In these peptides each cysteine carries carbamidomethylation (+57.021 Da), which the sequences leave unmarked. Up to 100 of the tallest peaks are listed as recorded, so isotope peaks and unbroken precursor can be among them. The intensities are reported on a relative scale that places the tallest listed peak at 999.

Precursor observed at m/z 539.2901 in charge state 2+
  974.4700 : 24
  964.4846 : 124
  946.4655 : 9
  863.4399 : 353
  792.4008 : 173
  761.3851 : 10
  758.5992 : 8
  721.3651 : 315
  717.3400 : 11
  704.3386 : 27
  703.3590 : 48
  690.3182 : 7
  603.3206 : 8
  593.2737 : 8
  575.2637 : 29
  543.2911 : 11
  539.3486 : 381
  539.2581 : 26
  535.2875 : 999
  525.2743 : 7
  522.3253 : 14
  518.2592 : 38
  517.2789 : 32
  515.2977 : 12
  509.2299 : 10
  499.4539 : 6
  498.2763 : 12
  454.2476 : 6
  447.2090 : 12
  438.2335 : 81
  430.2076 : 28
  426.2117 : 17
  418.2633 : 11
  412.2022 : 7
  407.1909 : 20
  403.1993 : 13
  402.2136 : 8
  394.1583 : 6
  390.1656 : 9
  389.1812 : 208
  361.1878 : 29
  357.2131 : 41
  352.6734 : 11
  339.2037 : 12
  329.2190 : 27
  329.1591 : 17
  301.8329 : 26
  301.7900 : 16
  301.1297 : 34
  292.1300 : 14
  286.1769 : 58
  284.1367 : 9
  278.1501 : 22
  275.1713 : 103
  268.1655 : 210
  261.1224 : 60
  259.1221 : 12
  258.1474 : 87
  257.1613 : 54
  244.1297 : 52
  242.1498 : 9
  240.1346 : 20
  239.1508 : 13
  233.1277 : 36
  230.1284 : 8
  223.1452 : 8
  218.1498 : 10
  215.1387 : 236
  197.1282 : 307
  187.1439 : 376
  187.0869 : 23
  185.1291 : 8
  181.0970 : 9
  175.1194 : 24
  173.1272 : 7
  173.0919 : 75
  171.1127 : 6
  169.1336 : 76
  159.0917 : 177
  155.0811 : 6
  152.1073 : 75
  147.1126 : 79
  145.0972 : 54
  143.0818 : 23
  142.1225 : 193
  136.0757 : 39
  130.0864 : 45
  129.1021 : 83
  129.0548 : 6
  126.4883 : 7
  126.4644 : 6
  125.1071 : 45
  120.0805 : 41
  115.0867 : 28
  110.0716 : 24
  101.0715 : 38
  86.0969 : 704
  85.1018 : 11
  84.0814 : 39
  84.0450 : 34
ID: LTAAWPYQK
Estimated probability: 0.99
Alternatives: nothing close
Mods: none
Calculated mass: 1076.5655 Da
Error: +0.2 ppm
Share of listed intensity explained: 80%
Neutral mass: 1076.566 Da
Annotated peaks: 147.1126 -> y1, 275.1713 -> y2, 438.2335 -> y3, 535.2875 -> y4, 721.3651 -> y5, 361.1878 -> y5^2, 792.4008 -> y6, 863.4399 -> y7, 964.4846 -> y8, 215.1387 -> b2, 286.1769 -> b3, 357.2131 -> b4, 543.2911 -> b5, 129.1021 -> y1-H2O, 130.0864 -> y1-NH3, 257.1613 -> y2-H2O, 258.1474 -> y2-NH3, 517.2789 -> y4-H2O, 518.2592 -> y4-NH3, 704.3386 -> y5-NH3, 352.6734 -> y5-NH3^2, 197.1282 -> b2-H2O, 268.1655 -> b3-H2O, 339.2037 -> b4-H2O, 187.1439 -> a2, 329.2190 -> a4, 515.2977 -> a5, 115.0867 -> internal AA-CO, 143.0818 -> internal AA, 145.0972 -> internal TA-CO, 155.0811 -> internal TA-H2O, 173.0919 -> internal TA, 233.1277 -> internal PY-CO, 244.1297 -> internal TAA, 261.1224 -> internal PY, 284.1367 -> internal WP, 292.1300 -> internal YQ, 329.1591 -> internal AAW, 389.1812 -> internal PYQ, 426.2117 -> internal AAWP, 430.2076 -> internal TAAW, 575.2637 -> internal WPYQ, 84.0450 -> imm(Q-NH3), 84.0814 -> imm(K-NH3), 86.0969 -> imm(L/I), 101.0715 -> imm(Q), 136.0757 -> imm(Y), 159.0917 -> imm(W)

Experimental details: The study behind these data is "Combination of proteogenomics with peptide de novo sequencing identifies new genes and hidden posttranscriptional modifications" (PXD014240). Sample source (organism): Sordaria macrospora. Digestion protease: trypsin.